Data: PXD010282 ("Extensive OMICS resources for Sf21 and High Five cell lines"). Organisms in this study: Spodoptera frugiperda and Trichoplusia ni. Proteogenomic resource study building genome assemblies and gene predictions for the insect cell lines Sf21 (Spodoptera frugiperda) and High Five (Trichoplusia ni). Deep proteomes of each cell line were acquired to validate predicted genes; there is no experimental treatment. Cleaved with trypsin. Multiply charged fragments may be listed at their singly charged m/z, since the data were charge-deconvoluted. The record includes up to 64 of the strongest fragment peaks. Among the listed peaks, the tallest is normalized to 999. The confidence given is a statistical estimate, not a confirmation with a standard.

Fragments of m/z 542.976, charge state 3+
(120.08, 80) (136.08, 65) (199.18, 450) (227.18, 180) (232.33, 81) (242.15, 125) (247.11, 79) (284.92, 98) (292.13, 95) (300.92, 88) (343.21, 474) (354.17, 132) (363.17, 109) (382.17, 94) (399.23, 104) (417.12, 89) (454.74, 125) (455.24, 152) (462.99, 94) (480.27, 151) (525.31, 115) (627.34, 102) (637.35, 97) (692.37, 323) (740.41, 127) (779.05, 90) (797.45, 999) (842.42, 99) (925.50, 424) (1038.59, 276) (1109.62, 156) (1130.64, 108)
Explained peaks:
y3+ 343.21
y4+ 480.27
y5+ 627.34
y6+ 740.41
y7+ 797.45
y7++ 399.23
y8+ 925.50
y9+ 1038.59
y10+ 1109.62
b2+ 227.18
y8-NH3++ 454.74
y12-NH3++ 692.37
b10-NH3+ 1130.64
a2+ 199.18
internal LQ 242.15
internal QY 292.13
internal QYA 363.17
internal GLFH 455.24
immonium F 120.08
immonium Y 136.08
Best hit: ILQYALQGLFHPAR - 0.99
PTMs: none | Elemental formula: C77H119N21O18 | Intensity explained: 80% | Bonds covered: 9 of 13 | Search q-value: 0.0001